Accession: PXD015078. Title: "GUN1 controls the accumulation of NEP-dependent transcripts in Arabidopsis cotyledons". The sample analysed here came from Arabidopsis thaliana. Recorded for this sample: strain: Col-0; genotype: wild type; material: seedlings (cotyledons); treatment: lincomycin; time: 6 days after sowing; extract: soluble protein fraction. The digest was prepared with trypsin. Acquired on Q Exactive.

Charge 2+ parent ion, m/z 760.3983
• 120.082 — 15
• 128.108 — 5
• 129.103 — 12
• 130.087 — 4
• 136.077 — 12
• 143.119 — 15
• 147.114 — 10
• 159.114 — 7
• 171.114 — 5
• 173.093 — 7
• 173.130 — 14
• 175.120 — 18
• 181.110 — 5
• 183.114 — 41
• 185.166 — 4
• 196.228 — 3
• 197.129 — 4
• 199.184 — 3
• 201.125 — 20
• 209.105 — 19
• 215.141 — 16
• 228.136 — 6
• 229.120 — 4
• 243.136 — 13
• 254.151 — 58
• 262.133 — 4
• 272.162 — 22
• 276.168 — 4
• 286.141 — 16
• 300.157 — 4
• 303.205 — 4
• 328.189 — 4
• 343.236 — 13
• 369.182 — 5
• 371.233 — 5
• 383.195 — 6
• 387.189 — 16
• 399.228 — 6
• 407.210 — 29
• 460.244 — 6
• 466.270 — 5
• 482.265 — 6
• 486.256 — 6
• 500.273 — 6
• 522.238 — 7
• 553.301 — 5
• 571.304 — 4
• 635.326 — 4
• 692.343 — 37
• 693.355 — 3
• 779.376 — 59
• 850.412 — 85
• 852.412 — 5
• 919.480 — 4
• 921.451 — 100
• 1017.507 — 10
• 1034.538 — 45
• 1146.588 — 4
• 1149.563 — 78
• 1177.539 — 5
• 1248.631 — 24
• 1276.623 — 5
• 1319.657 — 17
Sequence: VTAVDLAASGIDMTR
ID confidence: very high, 99%
Alternatives: none
Precursor error: +7.1 ppm | Backbone bonds with an ion: 13 of 14 | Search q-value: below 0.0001 | Observed mass: 1518.782 Da
Ions assigned:
y9	921.451
y8	850.412
y11	1149.563
y7	779.376
b3-H2O	254.151
y10	1034.538
b2-H2O	183.114
y6	692.343
y3	407.210
y12	1248.631
b3	272.162
b2	201.125
y1	175.120
y13	1319.657
int. TAVD	387.189
int. AVD	286.141
int. AV-CO	143.119
a2	173.130
a4	343.236
y10-NH3	1017.507
int. TA	173.093
y4	522.238
b5	486.256
int. AVDL	399.228
b4	371.233
int. AV	171.114
int. DL	229.120
y2	276.168
int. DLA	300.157
y5	635.326
int. VDL	328.189